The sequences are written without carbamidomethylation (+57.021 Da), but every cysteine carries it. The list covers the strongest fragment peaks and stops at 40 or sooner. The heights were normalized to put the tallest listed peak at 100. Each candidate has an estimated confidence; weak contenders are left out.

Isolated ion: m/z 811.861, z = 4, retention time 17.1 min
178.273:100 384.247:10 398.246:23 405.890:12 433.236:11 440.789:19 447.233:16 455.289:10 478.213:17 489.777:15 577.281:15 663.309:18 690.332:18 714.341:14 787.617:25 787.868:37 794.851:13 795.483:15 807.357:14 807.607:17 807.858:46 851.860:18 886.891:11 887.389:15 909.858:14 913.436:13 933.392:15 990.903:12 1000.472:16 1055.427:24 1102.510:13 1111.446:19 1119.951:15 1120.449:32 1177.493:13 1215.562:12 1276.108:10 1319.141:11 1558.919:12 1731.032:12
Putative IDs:
#1 IRTKS(ph)QVIEEDYDDEQNTSAQHVESDK | tentative, 60%
#2 IRT(ph)KSQVIEEDYDDEQNTSAQHVESDK | tentative, 40%
From protein: Cohesin subunit SCC3 (IRR1, P40541); Residues: 10-36; Taxon: Saccharomyces cerevisiae; Observed mass: 3243.415 Da
Explained peaks (first sequence): 478.213 = y4; 577.281 = y5 +V; 714.341 = y6 +H; 913.436 = y8 +AQ; 1000.472 = y9 +S; 1215.562 = y11 +NT; 851.860 = y15²⁺; 933.392 = y16²⁺ +Y; 990.903 = y17²⁺ +D; 1055.427 = y18²⁺ +E; 1119.951 = y19²⁺ +E; 447.233 = b7²⁺; 690.332 = b11²⁺; 886.891 = b14²⁺ +YDD; 663.309 = y12-H2O²⁺; 795.483 = b7-H3PO4; 398.246 = b7-H3PO4²⁺; 807.357 = precursor-H2O⁴⁺; 807.607 = precursor-NH3⁴⁺; 807.858 = precursor-NH3⁴⁺ iso1; 887.389 = b14²⁺ iso1; 1120.449 = y19²⁺ iso1

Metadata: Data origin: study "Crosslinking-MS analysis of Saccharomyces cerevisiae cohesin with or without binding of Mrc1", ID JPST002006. Derived from Saccharomyces cerevisiae. The sample: material: purified proteins (cohesin, Tof1-Csm3, Chl1); treatment: with Mrc1; extract: size exclusion chromatography crosslink enrichment; fraction: SEC fraction 7. Protease: trypsin. The instrument used was Orbitrap Fusion Lumos.